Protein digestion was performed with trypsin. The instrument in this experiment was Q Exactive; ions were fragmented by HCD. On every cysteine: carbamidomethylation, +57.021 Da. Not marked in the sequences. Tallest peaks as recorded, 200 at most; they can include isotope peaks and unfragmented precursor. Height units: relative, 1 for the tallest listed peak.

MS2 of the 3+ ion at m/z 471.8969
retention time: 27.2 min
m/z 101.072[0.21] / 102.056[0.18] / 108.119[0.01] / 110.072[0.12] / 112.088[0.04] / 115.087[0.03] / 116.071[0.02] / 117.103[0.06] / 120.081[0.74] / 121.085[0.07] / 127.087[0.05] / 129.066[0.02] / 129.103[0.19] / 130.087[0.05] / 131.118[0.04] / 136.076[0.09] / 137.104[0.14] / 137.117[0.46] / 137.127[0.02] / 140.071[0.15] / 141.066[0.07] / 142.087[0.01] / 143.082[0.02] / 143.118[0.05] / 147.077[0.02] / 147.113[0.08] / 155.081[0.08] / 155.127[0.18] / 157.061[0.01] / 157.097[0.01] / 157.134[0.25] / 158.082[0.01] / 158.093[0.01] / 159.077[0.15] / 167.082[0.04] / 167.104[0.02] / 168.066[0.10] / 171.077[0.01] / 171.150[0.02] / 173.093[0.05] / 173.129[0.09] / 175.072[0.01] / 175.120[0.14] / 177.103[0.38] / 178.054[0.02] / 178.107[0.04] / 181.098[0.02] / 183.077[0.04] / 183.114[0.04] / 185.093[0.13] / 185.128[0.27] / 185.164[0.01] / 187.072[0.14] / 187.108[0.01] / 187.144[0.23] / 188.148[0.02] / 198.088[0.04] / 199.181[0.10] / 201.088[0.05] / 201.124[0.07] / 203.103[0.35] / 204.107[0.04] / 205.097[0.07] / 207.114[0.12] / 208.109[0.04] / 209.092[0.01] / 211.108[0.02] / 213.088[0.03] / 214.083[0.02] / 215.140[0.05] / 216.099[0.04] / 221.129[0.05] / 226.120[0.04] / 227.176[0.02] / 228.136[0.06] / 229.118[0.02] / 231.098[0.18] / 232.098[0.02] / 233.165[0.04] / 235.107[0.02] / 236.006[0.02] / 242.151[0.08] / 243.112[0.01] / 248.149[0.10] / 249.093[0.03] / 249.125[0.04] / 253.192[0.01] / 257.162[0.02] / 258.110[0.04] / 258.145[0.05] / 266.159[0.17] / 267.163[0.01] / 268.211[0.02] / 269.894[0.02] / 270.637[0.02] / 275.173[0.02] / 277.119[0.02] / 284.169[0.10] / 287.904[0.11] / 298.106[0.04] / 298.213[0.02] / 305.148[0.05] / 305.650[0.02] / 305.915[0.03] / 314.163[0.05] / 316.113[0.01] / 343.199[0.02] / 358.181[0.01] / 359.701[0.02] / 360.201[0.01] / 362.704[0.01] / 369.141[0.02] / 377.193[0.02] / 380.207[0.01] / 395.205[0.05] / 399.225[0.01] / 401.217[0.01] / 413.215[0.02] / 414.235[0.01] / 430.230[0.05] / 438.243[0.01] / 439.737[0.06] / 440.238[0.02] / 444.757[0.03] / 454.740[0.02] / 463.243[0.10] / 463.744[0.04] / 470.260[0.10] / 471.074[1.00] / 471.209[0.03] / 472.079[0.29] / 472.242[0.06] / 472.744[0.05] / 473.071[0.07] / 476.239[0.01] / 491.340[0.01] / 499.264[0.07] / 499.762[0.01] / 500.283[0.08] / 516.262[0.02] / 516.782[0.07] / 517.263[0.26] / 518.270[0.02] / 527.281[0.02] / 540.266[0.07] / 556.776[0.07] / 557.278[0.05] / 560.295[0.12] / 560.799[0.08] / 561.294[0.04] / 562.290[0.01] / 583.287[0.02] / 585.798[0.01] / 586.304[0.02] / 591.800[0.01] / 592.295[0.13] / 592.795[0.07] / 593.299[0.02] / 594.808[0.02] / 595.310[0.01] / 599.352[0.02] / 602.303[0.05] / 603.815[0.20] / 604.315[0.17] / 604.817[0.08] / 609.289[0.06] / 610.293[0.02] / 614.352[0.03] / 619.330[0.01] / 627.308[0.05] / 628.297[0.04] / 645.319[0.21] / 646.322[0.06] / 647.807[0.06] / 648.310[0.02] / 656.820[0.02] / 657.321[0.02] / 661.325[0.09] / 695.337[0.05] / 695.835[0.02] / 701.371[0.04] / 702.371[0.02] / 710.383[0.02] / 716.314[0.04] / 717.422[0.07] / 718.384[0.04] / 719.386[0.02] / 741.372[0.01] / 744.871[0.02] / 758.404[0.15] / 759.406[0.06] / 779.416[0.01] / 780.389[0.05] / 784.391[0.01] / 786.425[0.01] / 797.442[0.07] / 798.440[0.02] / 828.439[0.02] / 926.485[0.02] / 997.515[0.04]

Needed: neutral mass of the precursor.
From (m/z − 1.00728) × 3 we get 1412.669 Da.

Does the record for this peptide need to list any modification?
Yes. To be listed: a heavy SILAC label on K7 and a heavy SILAC label on K12.

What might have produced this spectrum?
TEADAEK(+8.01)TFEEK(+8.01) [0.99]

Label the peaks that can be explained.
155.13: y1 +K(+8.01), 284.17: y2 +E, 413.22: y3 +E, 207.11: y3++, 661.33: y5 +TF, 797.44: y6 +K(+8.01), 399.23: y6++, 926.49: y7 +E, 997.52: y8 +A, 499.26: y8++, 556.78: y9++ +D, 592.30: y10++ +A, 656.82: y11++ +E, 231.10: b2 +TE, 137.12: y1-H2O, 266.16: y2-H2O, 395.21: y3-H2O, 779.42: y6-H2O, 454.74: y7-H2O++, 583.29: y10-H2O++, 647.81: y11-H2O++, 213.09: b2-H2O, 203.10: a2, 258.11: internal ADA, 298.11: internal EAD-H2O, 316.11: internal EAD, 438.24: internal AEK(+8.01)T, 102.06: immonium E, 120.08: immonium F, 121.09: immonium F isotope, 204.11: a2 isotope, 267.16: y2-H2O isotope, 499.76: y8++ isotope, 557.28: y9++ isotope, 592.80: y10++ isotope, 593.30: y10++ 2nd isotope, 648.31: y11-H2O++ isotope, 657.32: y11++ isotope, 798.44: y6 isotope

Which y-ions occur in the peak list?
y1, y2, y3, y5, y6, y7, y8, y9, y10 and y11.

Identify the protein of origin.
Nucleolin (NCL, P19338, Homo sapiens), residues 438 to 449.

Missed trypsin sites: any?
It has none.